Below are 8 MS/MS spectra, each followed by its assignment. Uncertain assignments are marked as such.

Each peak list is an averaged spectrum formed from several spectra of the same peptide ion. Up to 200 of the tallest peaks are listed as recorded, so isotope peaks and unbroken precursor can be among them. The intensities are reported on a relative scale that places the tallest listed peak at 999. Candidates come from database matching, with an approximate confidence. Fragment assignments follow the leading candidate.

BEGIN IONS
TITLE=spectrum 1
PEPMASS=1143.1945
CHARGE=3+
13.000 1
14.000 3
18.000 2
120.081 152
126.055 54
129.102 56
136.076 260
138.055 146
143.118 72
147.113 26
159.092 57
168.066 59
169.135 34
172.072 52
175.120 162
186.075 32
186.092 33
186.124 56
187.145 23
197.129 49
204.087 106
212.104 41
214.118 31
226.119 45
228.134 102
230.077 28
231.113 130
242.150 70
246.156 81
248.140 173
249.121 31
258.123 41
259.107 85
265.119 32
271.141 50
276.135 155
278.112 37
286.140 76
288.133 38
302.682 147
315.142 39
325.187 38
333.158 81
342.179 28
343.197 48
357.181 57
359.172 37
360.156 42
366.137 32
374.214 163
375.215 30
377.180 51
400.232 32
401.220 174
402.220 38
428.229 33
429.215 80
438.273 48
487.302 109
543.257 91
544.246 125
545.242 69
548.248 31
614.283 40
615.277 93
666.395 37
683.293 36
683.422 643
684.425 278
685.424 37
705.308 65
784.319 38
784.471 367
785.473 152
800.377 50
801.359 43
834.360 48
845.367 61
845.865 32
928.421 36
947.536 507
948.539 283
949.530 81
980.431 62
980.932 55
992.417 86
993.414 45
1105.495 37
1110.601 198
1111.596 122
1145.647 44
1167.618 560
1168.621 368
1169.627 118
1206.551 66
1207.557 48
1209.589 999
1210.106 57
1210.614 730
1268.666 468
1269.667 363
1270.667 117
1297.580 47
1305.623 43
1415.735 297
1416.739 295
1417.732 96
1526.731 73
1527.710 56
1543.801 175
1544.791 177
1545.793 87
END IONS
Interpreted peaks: 683.422 y6, 1167.618 y10, 947.536 y8, 1268.666 y11, 1168.621 y10 M+1, 784.471 y7, 1269.667 y11 M+1, 1415.735 y12, 1416.739 y12 M+1, 948.539 y8 M+1, 684.425 y6 M+1, 136.076 Imm-Y, 1110.601 y9, 1544.791 y13 M+1, 1543.801 y13, 248.140 QF-CO internal, 374.214 y3, 175.120 y1, 276.135 QF internal, 120.081 Imm-F, 785.473 y7 M+1, 231.113 FT-H2O internal, 1111.596 y9 M+1, 1169.627 y10 M+2, 1270.667 y11 M+2, 487.302 y4, 228.134 VQ internal, 1417.732 y12 M+2, 1545.793 y13 M+2, 246.156 y2, 949.530 y8 M+2, 286.140 GID internal, 242.150 IQ internal, 159.092 Imm-W, 357.181 GIDA internal, 186.124 NV-CO internal, 172.072 GN internal, 377.180 QFT internal, 271.141 GNV internal, 800.377 b7-H2O, 197.129 PV internal, 438.273 PVIQ internal, 801.359 b7-NH3, 258.123 AW internal, 315.142 WQ internal, 278.112 NY internal, 685.424 y6 M+2, 666.395 y6-NH3, 359.172 QFT-H2O internal, 169.135 PV-CO internal, 265.119 YT internal, 214.118 NV internal, 249.121 FT internal, 375.215 y3 M+1, 230.077 DN internal, 342.179 NVQ internal
Best candidate: FGIDAWQM[+15.9949]EGADNYGNVQFTGYYTPVIQAR
Confidence: 85%
Alternatives: none
Bonds covered: 12 of 29; Source protein: Membrane-bound lytic murein transglycosylase A (mltA, P0A935); Protein positions: 100-129

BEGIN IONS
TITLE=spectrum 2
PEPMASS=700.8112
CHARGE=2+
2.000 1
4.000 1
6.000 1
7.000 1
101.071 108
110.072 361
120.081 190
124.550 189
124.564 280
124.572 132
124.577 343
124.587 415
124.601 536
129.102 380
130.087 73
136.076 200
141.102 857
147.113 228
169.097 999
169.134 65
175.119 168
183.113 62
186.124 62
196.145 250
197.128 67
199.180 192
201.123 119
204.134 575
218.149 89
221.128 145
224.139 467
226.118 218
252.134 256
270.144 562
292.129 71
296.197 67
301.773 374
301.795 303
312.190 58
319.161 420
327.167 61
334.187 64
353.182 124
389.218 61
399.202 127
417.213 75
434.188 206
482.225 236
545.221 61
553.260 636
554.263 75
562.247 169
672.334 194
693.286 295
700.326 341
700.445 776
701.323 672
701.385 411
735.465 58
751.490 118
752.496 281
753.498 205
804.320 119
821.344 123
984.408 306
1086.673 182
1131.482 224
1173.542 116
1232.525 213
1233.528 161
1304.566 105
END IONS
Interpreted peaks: 169.097 b2, 141.102 a2, 204.134 y2, 270.144 b3, 319.161 y3, 129.102 y1-H2O, 984.408 y8, 693.286 y6, 252.134 b3-H2O, 147.113 y1, 1131.482 y9, 1232.525 y10, 434.188 y4, 136.076 Imm-Y, 120.081 Imm-F, 562.247 y5, 1233.528 y10 M+1, 399.202 b4-H2O, 821.344 y7, 804.320 y7-NH3, 101.071 Imm-Q, 417.213 b4, 130.087 y1-NH3, 292.129 YQ internal, 186.124 y2-H2O, 389.218 a4, 545.221 y5-NH3
Best candidate: PATFYQMQDN[+0.9840]GK
Confidence: 99%
Alternatives: none
Bonds covered: 10 of 11; Source protein: Lipopolysaccharide export system protein LptA (lptA, P0ADV1); Protein positions: 92-103

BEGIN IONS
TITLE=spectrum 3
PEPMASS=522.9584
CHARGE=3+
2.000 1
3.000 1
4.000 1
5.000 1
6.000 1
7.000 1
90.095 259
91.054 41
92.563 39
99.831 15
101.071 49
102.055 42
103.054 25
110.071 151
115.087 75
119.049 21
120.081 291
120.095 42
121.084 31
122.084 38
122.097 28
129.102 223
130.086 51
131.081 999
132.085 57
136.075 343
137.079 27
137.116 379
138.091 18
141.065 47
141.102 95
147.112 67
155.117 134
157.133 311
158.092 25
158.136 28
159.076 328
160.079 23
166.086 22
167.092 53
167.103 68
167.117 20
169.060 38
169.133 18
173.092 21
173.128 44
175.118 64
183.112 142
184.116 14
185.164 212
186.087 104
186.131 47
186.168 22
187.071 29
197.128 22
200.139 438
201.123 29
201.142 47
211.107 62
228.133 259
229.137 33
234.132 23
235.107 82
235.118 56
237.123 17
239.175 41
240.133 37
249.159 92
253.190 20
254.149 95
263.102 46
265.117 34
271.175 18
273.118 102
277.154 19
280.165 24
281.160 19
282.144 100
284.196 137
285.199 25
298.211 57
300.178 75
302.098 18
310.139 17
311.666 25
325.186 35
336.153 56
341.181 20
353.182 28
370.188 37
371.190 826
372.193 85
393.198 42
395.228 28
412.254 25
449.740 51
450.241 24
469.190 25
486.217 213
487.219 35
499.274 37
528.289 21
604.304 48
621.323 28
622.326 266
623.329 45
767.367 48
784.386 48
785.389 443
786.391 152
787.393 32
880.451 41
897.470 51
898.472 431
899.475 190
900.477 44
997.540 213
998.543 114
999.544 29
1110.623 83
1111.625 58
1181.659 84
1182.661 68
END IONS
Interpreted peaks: 131.081 a2, 371.190 y3, 785.389 y6, 200.139 NI-CO internal, 898.472 y7, 136.075 Imm-Y, 159.076 b2, 622.326 y5, 228.133 NI internal, 997.540 y8, 486.217 y4, 899.475 y7 M+1, 786.391 y6 M+1, 284.196 ALV internal, 998.543 y8 M+1, 186.087 AN internal, 273.118 b3, 249.159 LY-CO internal, 372.193 y3 M+1, 1181.659 y10, 1110.623 y9, 300.178 YK[+8.0142] internal, 1182.661 y10 M+1, 1111.625 y9 M+1, 132.085 a2 M+1, 298.211 IAL internal, 449.740 y7^2, 141.065 b2-H2O, 201.142 NI-CO internal M+1, 623.329 y5 M+1, 900.477 y7 M+2, 393.198 y6^2, 102.055 Imm-E, 169.060 GE-H2O internal, 499.274 y8^2, 487.219 y4 M+1, 229.137 NI internal M+1, 787.393 y6 M+2, 999.544 y8 M+2, 187.071 GE internal, 353.182 y3-H2O, 137.079 Imm-Y M+1, 412.254 NIAL internal, 285.199 ALV internal M+1, 469.190 y4-NH3, 158.092 AN-CO internal, 311.666 y5^2, 450.241 y7^2 M+1, 160.079 b2 M+1, 528.289 LYK[+8.0142]D internal, 167.117 y1-H2O, 277.154 LY internal, 302.098 DGE internal
Best candidate: SANIALVLYK[+8.0142]DGER[+10.0083]
Confidence: 99%
Alternatives: none
Bonds covered: 10 of 13; Source protein: Large ribosomal subunit protein uL2 (rplB, P60422); Protein positions: 88-101

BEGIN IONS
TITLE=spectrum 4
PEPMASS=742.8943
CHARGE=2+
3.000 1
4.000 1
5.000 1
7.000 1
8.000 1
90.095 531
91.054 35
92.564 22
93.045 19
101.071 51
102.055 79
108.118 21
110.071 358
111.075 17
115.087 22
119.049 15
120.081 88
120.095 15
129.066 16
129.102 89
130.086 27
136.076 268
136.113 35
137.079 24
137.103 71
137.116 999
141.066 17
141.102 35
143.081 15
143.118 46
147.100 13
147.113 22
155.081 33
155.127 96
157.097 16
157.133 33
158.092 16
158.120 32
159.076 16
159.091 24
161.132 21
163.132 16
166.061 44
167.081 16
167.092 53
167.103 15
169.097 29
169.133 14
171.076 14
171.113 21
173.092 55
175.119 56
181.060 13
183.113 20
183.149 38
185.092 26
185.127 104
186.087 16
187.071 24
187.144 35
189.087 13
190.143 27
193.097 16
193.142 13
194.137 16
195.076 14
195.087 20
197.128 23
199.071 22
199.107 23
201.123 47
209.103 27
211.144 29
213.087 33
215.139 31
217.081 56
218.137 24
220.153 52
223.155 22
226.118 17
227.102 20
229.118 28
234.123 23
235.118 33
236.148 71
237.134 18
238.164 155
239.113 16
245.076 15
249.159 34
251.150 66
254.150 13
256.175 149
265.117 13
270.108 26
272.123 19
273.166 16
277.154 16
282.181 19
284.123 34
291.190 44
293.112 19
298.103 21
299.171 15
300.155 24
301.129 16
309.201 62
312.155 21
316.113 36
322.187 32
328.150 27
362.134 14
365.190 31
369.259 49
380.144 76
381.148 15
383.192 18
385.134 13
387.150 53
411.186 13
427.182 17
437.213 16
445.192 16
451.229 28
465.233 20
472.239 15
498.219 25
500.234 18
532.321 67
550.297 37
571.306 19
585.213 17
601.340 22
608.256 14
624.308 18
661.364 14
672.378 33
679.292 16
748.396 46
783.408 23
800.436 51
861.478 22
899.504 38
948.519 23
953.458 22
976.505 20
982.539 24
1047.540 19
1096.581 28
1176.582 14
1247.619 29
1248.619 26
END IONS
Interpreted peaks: 137.116 y1-H2O, 136.076 Imm-Y, 238.164 b2, 256.175 y2, 155.127 y1, 102.055 Imm-E, 532.321 y4, 309.201 b3, 220.153 b2-H2O, 369.259 y3, 748.396 y6, 291.190 b3-H2O, 1247.619 y11, 1248.619 y11 M+1, 137.079 Imm-Y M+1, 861.478 y7, 953.458 b9, 976.505 y8, 1047.540 y9, 624.308 b6, 661.364 y5, 1176.582 y10
Best candidate: TK[+8.0142]AEADISEYITK[+8.0142]
Confidence: 99%
Alternatives: none
Bonds covered: 11 of 12; Source protein: Protein GnsB (gnsB, P77695); Protein positions: 8-20

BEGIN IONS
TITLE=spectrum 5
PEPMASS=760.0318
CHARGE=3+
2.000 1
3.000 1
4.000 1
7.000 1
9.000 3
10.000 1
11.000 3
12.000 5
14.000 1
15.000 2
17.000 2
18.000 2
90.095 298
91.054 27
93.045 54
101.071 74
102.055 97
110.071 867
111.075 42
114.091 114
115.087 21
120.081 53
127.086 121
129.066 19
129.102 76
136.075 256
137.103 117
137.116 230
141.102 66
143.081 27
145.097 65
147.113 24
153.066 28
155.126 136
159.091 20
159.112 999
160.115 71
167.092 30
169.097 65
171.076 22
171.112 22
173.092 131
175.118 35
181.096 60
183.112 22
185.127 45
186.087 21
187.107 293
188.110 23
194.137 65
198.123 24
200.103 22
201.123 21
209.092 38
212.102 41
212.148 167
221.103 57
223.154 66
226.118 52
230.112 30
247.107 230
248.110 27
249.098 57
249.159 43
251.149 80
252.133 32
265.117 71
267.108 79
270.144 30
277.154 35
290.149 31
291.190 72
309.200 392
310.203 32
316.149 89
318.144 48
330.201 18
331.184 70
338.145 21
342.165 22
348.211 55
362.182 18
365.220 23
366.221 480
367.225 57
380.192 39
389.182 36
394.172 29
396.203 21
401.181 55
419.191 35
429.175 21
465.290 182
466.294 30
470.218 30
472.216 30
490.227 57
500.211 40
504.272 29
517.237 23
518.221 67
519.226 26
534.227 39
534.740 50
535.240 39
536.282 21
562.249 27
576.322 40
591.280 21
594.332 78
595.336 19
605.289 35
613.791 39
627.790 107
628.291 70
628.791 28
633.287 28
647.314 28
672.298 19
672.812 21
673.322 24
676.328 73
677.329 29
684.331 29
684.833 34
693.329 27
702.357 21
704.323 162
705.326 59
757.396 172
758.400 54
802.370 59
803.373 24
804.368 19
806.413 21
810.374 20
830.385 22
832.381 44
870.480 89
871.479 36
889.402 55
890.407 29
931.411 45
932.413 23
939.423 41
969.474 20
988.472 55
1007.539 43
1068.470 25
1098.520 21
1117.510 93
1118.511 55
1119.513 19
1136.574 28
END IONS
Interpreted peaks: 159.112 a2, 110.071 Imm-H, 187.107 b2, 136.075 Imm-Y, 102.055 Imm-E, 316.149 b3, 129.102 y1-H2O, 101.071 Imm-Q, 160.115 a2 M+1, 169.097 b2-H2O, 111.075 Imm-H M+1, 212.102 GPG internal, 147.113 y1, 188.110 b2 M+1, 536.282 VEH[+57.0215]L internal, 806.413 y15^2
Best candidate: SVEYM[+57.0215]AAQGVEH[+57.0215]LYEVGPGK
Confidence: 35%
Alternatives: SVEYMAAQGVEH[+57.0215]LYE[+57.0215]VGPGK - 5%; SVEYM[+57.0215]AAQGVE[+57.0215]HLYEVGPGK - 5%; SVEYM[+57.0215]AAQGVEHLYE[+57.0215]VGPGK - 5%

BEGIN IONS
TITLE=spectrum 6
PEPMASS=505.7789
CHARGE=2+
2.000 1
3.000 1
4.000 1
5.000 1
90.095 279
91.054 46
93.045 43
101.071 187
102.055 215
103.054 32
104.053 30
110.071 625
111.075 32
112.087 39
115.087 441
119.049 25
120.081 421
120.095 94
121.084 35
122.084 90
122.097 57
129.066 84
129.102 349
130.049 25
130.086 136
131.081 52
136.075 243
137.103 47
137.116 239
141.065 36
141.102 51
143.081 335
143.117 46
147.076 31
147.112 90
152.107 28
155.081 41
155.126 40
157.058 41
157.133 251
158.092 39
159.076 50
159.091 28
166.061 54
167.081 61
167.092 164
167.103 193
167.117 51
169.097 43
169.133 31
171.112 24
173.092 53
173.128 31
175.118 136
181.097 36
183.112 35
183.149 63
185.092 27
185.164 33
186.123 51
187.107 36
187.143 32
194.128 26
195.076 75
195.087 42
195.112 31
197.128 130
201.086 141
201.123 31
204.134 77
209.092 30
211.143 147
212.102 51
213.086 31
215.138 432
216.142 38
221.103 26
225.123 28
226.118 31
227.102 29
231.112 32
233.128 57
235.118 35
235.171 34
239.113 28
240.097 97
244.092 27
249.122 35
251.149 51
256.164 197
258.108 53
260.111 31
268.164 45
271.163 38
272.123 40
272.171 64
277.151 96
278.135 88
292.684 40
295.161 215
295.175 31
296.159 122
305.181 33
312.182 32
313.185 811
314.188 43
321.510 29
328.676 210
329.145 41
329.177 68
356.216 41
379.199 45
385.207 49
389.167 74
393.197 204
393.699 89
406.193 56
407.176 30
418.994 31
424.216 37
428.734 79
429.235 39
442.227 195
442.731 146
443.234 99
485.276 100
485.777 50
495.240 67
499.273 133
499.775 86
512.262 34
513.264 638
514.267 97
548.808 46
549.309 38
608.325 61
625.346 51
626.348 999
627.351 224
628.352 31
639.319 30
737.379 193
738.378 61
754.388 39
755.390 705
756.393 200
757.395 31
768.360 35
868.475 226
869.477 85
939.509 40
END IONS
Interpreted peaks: 626.348 y5, 313.185 y2, 755.390 y6, 513.264 y4, 115.087 a2, 143.081 b2, 868.475 y7, 627.351 y5 M+1, 102.055 Imm-E, 756.393 y6 M+1, 256.164 b3, 442.227 y3, 737.379 y6-H2O, 101.071 Imm-Q, 296.159 y2-NH3, 443.234 y3 M+1, 514.267 y4 M+1, 869.477 y7 M+1, 738.378 y6-H2O M+1, 167.117 y1-H2O, 385.207 b4, 314.188 y2 M+1, 329.145 AEQ internal, 356.216 LEL internal, 939.509 y8, 424.216 y3-H2O, 295.175 y2-H2O, 628.352 y5 M+2, 757.395 y6 M+2
Best candidate: AALELAEQR[+10.0083]
Confidence: 99%
Alternatives: none
Bonds covered: 7 of 8; Source protein: Small ribosomal subunit protein uS4 (rpsD, P0A7V8); Protein positions: 157-165

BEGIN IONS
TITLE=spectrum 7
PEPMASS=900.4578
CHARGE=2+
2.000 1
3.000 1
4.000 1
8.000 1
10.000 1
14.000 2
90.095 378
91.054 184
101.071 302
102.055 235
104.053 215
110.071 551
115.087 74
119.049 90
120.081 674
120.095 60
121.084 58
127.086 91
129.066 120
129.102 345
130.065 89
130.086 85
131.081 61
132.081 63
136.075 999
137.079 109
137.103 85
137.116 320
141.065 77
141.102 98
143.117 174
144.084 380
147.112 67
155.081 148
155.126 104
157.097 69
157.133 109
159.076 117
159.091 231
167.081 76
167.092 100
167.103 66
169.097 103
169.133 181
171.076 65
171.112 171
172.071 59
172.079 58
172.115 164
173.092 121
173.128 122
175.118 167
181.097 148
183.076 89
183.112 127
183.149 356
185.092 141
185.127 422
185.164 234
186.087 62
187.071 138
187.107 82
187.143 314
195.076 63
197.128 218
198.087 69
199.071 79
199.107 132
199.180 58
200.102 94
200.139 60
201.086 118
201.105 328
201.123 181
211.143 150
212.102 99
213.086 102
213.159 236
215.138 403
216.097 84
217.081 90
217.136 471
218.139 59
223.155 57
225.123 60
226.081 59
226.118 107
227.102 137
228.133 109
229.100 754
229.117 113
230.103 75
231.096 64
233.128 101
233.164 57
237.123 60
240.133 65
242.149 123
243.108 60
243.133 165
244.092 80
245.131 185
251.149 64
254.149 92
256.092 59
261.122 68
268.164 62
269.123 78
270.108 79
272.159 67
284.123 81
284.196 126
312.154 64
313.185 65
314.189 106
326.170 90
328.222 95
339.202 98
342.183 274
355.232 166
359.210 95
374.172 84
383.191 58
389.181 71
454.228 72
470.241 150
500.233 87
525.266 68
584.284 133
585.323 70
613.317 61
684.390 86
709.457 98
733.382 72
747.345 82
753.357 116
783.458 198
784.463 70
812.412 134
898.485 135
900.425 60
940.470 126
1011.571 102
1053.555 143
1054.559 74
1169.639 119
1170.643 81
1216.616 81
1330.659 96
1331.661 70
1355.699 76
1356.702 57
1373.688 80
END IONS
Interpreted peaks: 217.136 a2, 185.127 y1, 102.055 Imm-E, 104.053 Imm-M, 783.458 y7, 245.131 b2, 355.232 y3, 898.485 y8, 284.196 y2, 1169.639 y11, 1011.571 y9, 684.390 y6, 374.172 b3, 1170.643 y11 M+1, 1355.699 y13, 585.323 y5, 784.463 y7 M+1, 218.139 a2 M+1, 1356.702 y13 M+1
Best candidate: MLEAGESALDVVTEAVR[+10.0083]
Confidence: 90%
Alternatives: none
Bonds covered: 12 of 16; Source protein: Isoaspartyl peptidase (iaaA, P37595); Protein positions: 42-58

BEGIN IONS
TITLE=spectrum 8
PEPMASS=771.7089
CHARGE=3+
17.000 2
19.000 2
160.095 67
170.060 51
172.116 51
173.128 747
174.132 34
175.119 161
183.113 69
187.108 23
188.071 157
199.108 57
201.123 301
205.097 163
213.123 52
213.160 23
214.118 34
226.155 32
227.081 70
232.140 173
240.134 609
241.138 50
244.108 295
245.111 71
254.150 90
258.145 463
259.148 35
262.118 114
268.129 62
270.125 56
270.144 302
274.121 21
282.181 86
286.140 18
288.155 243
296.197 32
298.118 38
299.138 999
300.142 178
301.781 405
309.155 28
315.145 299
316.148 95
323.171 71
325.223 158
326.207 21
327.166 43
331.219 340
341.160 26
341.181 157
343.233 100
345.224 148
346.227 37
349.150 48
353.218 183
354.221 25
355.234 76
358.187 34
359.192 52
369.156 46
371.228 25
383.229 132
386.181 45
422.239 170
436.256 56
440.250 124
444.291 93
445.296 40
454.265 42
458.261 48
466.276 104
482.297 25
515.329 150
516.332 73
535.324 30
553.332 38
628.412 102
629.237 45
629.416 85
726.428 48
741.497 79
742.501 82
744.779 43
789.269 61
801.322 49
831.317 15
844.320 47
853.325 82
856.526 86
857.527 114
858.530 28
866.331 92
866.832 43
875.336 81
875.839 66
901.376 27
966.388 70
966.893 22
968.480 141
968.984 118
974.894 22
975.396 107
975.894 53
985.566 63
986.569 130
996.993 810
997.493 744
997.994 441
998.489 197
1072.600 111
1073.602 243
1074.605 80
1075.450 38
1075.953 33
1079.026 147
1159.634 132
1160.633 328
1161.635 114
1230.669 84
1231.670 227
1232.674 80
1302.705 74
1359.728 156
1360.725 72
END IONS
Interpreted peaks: 232.140 y2, 175.119 y1, 341.181 b3-H3PO4, 515.329 y5, 345.224 y3, 1159.634 y11, 1072.600 y10, 628.412 y6, 444.291 y4, 856.526 y8, 629.416 y6 M+1, 1230.669 y12, 741.497 y7, 516.332 y5 M+1, 985.566 y9, 445.296 y4 M+1, 346.227 y3 M+1
Best candidate: T[+79.9663]KESDKWGAASSEDLLAVIGR
Confidence: 60%
Alternatives: TKES[+79.9663]DKWGAASSEDLLAVIGR - 25%
Source protein: 7-carboxy-7-deazaguanine synthase (queE, P64554); Protein positions: 61-81

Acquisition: The sample was obtained from Escherichia coli. The fragmentation method was HCD.